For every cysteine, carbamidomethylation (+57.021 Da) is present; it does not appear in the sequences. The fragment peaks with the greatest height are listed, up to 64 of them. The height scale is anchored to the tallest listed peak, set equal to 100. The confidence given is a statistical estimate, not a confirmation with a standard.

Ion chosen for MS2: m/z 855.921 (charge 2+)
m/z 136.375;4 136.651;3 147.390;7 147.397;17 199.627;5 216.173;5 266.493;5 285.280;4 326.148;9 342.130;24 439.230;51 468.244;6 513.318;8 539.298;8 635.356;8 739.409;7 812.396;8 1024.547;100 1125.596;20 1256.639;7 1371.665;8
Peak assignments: 513.318: y(5); 739.409: y(7); 1024.547: y(10); 1125.596: y(11); 1256.639: y(12); 1371.665: y(13); 342.130: int. PED
Candidate peptides:
1. IPEDMTPTSPEGAPLR, good
PTMs: none
Monoisotopic mass: 1709.8294 Da
Intensity explained: 55%
Precursor neutral mass: 1709.827 Da

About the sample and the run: Organisms in this study: Spodoptera frugiperda and Trichoplusia ni. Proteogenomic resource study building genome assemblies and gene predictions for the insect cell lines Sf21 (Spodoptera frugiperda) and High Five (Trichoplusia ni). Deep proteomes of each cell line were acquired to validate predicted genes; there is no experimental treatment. Experimental condition: strain: High Five; material: cells; extract: tryptic peptides, high pH reversed-phase prefractionated; method: MaxQuant Andromeda peak list, HCD FTMS. Digestion enzyme: trypsin. Charge deconvolution was applied to those fragments whose charge was readable.